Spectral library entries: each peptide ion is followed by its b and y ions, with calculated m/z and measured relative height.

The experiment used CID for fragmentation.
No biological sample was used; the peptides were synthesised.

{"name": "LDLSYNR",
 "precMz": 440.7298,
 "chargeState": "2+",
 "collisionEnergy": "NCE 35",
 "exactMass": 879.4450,
 "peaks": [[175.1190, 30, "y1"], [229.1183, 380, "b2"], [270.1323, 10, "y4++"], [289.1619, 70, "y2"], [326.6743, 160, "y5++"], [342.2024, 180, "b3"], [384.1878, 30, "y6++"], [429.2344, 100, "b4"], [452.2252, 420, "y3"], [539.2573, 640, "y4"], [592.2977, 20, "b5"], [652.3413, 1000, "y5"], [706.3406, 20, "b6"], [767.3682, 130, "y6"]]}

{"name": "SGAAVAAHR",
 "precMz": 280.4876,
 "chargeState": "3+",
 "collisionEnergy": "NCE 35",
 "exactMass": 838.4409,
 "peaks": [[145.0608, 220, "b2"], [156.5926, 20, "y2++"], [175.1190, 50, "y1"], [192.1111, 20, "y3++"], [216.0979, 90, "b3"], [227.6297, 60, "y4++"], [287.1350, 20, "b4"], [312.6824, 410, "y6++"], [333.1719, 10, "b8++"], [348.2010, 1000, "y7++"], [376.7117, 520, "y8++"], [383.2150, 80, "y3"], [386.2034, 20, "b5"], [454.2521, 60, "y4"]]}

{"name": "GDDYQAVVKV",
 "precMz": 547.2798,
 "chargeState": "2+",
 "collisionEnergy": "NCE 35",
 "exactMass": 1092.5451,
 "peaks": [[173.0557, 20, "b2"], [246.1812, 300, "y2"], [288.0826, 20, "b3"], [345.2496, 140, "y3"], [403.7422, 20, "y7++"], [444.3181, 70, "y4"], [451.1460, 100, "b4"], [461.2556, 70, "y8++"], [488.7404, 960, "b9++"], [515.3552, 130, "y5"], [518.7691, 130, "y9++"], [579.2045, 180, "b5"], [643.4138, 60, "y6"], [650.2416, 130, "b6"], [749.3101, 280, "b7"], [806.4771, 30, "y7"], [848.3785, 1000, "b8"], [921.5040, 40, "y8"], [976.4734, 160, "b9"]]}